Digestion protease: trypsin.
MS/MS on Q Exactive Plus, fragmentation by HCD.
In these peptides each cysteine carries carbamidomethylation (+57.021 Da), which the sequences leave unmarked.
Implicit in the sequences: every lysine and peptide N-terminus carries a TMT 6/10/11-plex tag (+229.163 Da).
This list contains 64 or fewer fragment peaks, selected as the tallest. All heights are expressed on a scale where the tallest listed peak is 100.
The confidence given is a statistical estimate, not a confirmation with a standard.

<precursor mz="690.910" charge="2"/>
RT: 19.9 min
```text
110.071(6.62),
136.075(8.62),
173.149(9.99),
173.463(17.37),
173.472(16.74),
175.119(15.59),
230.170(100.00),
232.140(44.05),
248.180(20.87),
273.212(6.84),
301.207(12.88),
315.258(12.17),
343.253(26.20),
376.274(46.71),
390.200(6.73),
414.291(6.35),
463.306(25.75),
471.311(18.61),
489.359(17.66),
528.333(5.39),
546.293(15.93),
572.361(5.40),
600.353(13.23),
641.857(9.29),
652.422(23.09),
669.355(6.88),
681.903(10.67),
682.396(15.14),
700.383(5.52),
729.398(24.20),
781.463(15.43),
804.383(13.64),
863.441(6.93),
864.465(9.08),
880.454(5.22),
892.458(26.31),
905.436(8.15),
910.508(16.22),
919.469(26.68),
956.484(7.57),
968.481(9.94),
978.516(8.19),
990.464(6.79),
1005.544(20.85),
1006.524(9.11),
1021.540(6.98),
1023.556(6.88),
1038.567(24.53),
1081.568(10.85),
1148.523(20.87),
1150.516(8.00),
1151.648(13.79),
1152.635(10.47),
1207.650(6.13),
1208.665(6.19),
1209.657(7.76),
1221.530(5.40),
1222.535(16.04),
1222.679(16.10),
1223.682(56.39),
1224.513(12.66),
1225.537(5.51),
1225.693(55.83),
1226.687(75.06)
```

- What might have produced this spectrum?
  LQEEYIK, probability 99%

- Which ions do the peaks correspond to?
  376.27 y1 +K; 489.36 y2 +I; 652.42 y3 +Y; 781.46 y4 +E; 910.51 y5 +E; 1038.57 y6 +Q; 343.25 b1 +L; 471.31 b2 +Q; 600.35 b3 +E; 729.40 b4 +E; 892.46 b5 +Y; 1005.54 b6 +I; 1021.54 y6-NH3; 315.26 a1; 572.36 a3; 864.47 a5; 681.90 parent-H2O 2+; 682.40 parent-NH3 2+; 136.08 imm Y; 230.17 intact tag
Looks chimeric with: CWDLTQDGR [z=2] - 175.12 y1; 232.14 y2; 804.38 b4; 905.44 b5; 990.46 y8; 1148.52 b7